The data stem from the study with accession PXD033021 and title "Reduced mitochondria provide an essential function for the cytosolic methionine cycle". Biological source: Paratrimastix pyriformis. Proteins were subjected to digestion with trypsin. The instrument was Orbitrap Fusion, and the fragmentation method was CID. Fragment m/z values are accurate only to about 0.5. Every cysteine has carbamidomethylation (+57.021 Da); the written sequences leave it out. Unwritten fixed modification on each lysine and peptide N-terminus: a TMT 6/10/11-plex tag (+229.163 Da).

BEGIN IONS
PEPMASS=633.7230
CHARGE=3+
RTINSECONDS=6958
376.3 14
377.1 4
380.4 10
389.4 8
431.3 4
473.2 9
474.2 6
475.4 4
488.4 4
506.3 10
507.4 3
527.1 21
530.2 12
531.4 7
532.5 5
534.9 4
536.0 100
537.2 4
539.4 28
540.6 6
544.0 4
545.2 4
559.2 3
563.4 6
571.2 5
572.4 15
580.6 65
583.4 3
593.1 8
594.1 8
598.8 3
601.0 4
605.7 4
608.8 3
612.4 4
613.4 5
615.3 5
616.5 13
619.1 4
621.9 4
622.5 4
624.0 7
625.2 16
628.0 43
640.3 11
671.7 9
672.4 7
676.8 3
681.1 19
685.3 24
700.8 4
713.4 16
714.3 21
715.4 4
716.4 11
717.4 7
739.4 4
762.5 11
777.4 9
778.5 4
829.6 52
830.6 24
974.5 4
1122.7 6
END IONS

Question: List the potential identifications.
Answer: YLPLLPPVHTYK, probability 0.99

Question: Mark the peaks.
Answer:
376.3  y1
539.4  y2
640.3  y3
777.4  y4
536.0  y7 2+
506.3  b2
716.4  b4
829.6  b5
1122.7  b8
681.1  b10 2+
762.5  b11 2+
488.4  b2-H2O
389.4  y4 2+ or y8-H2O 3+
628.0  precursor-H2O 3+
507.4  b2 M+1
778.5  y4 M+1
830.6  b5 M+1

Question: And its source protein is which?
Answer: Transcription initiation factor TFIID subunit 8 (PAPYR_1410, A0ABQ8USW1), residues 131 to 142.

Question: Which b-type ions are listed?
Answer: b2, b4, b5, b8, b10 and b11.

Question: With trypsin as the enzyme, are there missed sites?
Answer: It has none.

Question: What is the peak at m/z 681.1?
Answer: The signal at m/z 681.1 is annotated b10 2+: the first 10 residues (YLPLLPPVHT), charge 2+.